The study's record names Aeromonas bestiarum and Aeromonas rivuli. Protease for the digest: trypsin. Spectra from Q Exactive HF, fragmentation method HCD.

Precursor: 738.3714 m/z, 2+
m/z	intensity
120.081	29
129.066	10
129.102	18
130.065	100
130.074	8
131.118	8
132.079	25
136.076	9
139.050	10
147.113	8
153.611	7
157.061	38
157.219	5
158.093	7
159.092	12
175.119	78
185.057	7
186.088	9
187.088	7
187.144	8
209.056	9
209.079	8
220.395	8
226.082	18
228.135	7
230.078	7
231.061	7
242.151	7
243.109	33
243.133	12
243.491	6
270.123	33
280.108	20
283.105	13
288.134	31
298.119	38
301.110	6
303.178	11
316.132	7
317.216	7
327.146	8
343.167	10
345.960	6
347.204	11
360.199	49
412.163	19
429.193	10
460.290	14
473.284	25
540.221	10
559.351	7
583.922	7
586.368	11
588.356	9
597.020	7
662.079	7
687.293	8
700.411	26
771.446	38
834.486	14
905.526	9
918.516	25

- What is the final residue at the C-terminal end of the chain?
  R = arginine.

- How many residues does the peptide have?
  Length: 12 residues.

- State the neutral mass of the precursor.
  The neutral mass is 1474.728 Da, from (m/z − 1.00728) × 2.

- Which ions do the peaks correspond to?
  {"immonium F": 120.081, "y1-NH3": 158.093, "immonium W": 159.092, "y1": 175.119, "internal AN": 186.088, "internal NL": 228.135, "internal NQ": 243.109, "a2": 288.134, "b2-H2O": 298.119, "y2": 303.178, "b2": 316.132, "y3": 360.199, "b3-H2O": 412.163, "y4": 473.284, "b4-H2O": 540.221, "y5": 586.368, "b5-H2O": 687.293, "y6": 700.411, "y7": 771.446, "y8": 918.516}

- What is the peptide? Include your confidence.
  EWNQFANLLGQR
Estimated confidence: 99%
Could also be: n/a

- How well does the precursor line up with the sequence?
  Calc. m/z 738.3731, error -2.3 ppm.

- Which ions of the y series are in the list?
  y1, y2, y3, y4, y5, y6, y7 and y8.

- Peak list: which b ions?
  b2.